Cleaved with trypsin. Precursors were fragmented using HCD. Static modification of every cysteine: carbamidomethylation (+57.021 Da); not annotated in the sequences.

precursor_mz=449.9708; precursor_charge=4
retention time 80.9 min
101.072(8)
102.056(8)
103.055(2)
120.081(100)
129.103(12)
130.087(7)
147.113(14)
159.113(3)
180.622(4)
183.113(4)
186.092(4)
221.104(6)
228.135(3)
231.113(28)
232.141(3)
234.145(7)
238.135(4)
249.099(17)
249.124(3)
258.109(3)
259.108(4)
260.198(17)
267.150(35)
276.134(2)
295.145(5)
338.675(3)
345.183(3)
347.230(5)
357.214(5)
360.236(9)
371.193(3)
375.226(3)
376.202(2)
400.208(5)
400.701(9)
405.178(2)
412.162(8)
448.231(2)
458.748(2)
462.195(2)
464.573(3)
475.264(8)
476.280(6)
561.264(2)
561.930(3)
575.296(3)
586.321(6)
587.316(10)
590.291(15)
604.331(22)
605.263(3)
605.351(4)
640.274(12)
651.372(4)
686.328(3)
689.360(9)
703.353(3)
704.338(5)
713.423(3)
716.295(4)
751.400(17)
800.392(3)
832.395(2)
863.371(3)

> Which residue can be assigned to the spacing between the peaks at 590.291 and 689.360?
Difference 99.069, in line with valine (V) (residue mass 99.068).

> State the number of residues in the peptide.
A total of 15 residues.

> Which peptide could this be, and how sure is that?
* EFEDRGFVQVDDGRK | confident

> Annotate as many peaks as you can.
immonium Q at 101.072, a1 at 102.056, immonium F at 120.081, y1-18 at 129.103, y1-17 at 130.087, y1 at 147.113, y3^2+ at 180.622, internal VQ at 228.135, y4^2+ at 238.135, a2 at 249.124, b2-18 at 259.108, y6^2+ at 345.183, y3 at 360.236, y7-18^2+ at 400.208, y7-17^2+ at 400.701, y8^2+ at 458.748, y12^3+ at 464.573, y4 at 475.264, y5 at 590.291, y6 at 689.360, b6-18 at 716.295, y7-17 at 800.392, b7-18 at 863.371

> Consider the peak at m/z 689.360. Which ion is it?
The peak at m/z 689.360 is the ion y6, which here means the last 6 residues (VDDGRK), charge 1+.